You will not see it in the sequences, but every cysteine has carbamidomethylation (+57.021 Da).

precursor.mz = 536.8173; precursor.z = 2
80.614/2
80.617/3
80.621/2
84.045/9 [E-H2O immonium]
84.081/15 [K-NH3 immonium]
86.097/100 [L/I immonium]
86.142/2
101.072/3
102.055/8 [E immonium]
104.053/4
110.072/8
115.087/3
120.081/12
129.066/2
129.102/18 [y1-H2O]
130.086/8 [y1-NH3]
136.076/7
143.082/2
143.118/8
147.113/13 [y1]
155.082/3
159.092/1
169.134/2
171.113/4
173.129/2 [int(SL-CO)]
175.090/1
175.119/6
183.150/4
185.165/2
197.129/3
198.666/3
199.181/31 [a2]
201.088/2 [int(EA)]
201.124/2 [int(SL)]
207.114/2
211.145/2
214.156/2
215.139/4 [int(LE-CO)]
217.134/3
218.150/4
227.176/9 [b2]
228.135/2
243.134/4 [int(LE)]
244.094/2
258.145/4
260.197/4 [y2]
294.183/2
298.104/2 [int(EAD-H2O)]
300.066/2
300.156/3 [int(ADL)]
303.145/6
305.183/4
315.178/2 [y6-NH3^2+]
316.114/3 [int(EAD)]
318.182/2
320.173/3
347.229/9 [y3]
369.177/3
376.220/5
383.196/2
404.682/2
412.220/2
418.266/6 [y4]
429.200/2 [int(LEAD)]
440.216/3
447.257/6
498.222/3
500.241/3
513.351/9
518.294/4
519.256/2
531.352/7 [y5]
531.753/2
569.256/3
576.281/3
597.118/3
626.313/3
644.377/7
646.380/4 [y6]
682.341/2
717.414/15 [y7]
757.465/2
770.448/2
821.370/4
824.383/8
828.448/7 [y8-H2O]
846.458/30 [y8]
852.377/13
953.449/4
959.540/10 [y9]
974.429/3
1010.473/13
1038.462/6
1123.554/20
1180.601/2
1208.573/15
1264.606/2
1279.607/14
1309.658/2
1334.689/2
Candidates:
1. ILEADLASLK (prob. 0.99)
Mods: none
Precursor mass error: +2.3 ppm
Bonds covered: 9 of 9
Source protein: PTS sugar transporter subunit IIB (FUT82_11200, A0A0B7GUK2)

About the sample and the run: Recorded for this sample: organism: Treponema phagedenis; material: cell pellet. Digestion of the proteins employed trypsin. The mass spectrometer used for acquisition was Q Exactive.